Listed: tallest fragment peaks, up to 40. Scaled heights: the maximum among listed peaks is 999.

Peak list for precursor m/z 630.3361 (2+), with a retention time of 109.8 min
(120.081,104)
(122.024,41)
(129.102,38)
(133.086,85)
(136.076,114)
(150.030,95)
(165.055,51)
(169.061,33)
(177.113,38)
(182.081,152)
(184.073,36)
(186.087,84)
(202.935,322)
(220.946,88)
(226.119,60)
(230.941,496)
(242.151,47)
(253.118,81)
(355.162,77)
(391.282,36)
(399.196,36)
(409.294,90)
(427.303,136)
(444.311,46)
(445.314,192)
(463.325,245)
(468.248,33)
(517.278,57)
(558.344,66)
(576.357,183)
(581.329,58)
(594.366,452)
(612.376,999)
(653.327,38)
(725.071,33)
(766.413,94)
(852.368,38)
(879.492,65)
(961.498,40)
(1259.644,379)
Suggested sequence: ANLPQELLQAY, 0.90
Modifications: none; Chemical formula: C57H90N14O18; Precursor mass error: +1.5 ppm; Cleavages seen: 7 of 10; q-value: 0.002; Protein match: 11-beta-hydroxysteroid dehydrogenase type 2 (HSD11B2, P80365); Protein's organism: Homo sapiens; Precursor neutral mass: 1258.658 Da
Fragment ions: 136.076 immonium Y, 169.061 b2-NH3, 182.081 y1, 186.087 b2, 253.118 y2, 653.327 b6, 766.413 b7, 879.492 b8, 961.498 y8

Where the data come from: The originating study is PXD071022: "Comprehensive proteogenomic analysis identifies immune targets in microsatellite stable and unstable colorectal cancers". Sampled organism(s): Homo sapiens. Recorded for this sample: material: primary tumor tissue (colon); clinical group: colorectal adenocarcinoma; extract: HLA class I peptides (W6/32 immunoprecipitation). The workflow contained no protease digestion step. Acquisition instrument: Orbitrap Ascend.